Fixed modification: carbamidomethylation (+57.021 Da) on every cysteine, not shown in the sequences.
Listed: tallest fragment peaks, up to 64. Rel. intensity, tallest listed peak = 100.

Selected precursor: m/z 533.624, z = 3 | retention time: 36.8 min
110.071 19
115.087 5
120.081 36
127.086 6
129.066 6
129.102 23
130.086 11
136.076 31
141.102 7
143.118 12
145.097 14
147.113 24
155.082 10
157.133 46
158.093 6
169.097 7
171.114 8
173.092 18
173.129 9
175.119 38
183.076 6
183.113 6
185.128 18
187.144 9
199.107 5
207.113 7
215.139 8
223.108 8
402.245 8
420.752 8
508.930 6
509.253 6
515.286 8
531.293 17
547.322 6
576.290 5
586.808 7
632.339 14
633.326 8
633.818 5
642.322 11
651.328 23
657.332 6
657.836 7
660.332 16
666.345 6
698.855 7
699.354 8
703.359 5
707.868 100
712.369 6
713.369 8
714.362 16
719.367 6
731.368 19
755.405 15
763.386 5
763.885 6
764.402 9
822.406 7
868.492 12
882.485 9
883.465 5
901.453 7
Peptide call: ALLERDGLAEEVQR
Chance of being right: 99%
Formula: C67H115N21O24 | Explained intensity: 47% | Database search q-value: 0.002 | Stretches of unproven order: R5-G7, V12-Q13
Explained peaks:
110.071 19 none
115.087 5 none
120.081 36 none
127.086 6 none
129.066 6 none
129.102 23 none
130.086 11 none
136.076 31 none
141.102 7 none
143.118 12 int. GL-CO
145.097 14 none
147.113 24 none
155.082 10 none
157.133 46 a2
158.093 6 y1-NH3
169.097 7 none
171.114 8 int. GL
173.092 18 none
173.129 9 none
175.119 38 y1
183.076 6 none
183.113 6 none
185.128 18 b2
187.144 9 none
199.107 5 none
207.113 7 none
215.139 8 none
223.108 8 none
402.245 8 y3
420.752 8 none
508.930 6 none
509.253 6 none
515.286 8 none
531.293 17 y4
547.322 6 none
576.290 5 none
586.808 7 y10 2+
632.339 14 none
633.326 8 none
633.818 5 none
642.322 11 y5-H2O
651.328 23 y11 2+
657.332 6 none
657.836 7 none
660.332 16 y5
666.345 6 none
698.855 7 y12-H2O 2+
699.354 8 y12-NH3 2+
703.359 5 none
707.868 100 y12 2+
712.369 6 none
713.369 8 none
714.362 16 none
719.367 6 none
731.368 19 y6
755.405 15 b7
763.386 5 none
763.885 6 none
764.402 9 y13 2+
822.406 7 none
868.492 12 b8
882.485 9 none
883.465 5 y8-H2O
901.453 7 none

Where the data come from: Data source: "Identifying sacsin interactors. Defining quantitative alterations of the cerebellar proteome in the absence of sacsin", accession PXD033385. The study covers Homo sapiens and Mus musculus. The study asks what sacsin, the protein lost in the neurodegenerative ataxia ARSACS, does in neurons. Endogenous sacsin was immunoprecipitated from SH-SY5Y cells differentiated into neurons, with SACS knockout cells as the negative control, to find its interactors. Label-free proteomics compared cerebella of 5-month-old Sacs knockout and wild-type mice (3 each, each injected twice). Sample details: strain: C57BL/6; material: cerebellum; genotype: Sacs knockout; extract: whole tissue lysate (8 M urea); method: Orbitrap Exploris 480. Digestion: trypsin. Note that fragmentation was by HCD.